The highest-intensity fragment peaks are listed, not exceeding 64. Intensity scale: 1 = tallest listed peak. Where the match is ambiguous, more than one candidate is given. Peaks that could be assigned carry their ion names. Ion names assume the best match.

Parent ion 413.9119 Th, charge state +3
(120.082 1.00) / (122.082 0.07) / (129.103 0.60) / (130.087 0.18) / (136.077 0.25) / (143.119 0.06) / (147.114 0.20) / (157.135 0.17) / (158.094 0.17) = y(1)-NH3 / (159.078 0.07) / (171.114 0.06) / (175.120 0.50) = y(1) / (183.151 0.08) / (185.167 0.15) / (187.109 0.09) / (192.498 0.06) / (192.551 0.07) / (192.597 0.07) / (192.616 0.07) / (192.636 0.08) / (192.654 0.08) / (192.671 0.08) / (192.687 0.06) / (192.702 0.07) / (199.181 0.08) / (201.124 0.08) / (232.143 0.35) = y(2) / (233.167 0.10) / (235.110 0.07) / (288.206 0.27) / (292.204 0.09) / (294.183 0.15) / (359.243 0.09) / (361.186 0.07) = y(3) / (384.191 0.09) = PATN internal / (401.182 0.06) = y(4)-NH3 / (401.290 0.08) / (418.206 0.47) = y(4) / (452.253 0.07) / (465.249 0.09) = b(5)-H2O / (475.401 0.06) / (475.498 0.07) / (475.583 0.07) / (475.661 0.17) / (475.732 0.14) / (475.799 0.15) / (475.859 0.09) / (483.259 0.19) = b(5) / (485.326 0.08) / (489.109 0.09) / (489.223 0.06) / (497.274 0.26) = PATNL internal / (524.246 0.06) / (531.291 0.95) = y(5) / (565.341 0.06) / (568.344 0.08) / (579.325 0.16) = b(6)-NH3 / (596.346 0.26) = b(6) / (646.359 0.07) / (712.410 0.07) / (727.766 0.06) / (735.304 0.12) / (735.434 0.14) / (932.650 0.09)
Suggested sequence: VPATNLILGEGR (prob. 99%)
Formula: C54H94N16O17
Calculated monoisotopic mass: 1238.6983 Da
Explained intensity: 36%
Cleavages seen: 7 of 11
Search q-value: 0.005
Precursor neutral mass: 1238.714 Da
Residues the ladder does not order: V1-N5

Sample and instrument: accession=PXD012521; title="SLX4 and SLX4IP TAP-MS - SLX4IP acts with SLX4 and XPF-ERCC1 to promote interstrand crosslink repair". The sample was prepared from Homo sapiens. Sample details: strain: HEK293T; material: cells; treatment: mitomycin C; dose: 100 ng/ml; time: 24 h; extract: tandem affinity purification (streptavidin and S-protein beads). The sample was digested using trypsin. Acquisition details: instrument Q Exactive, fragmentation HCD.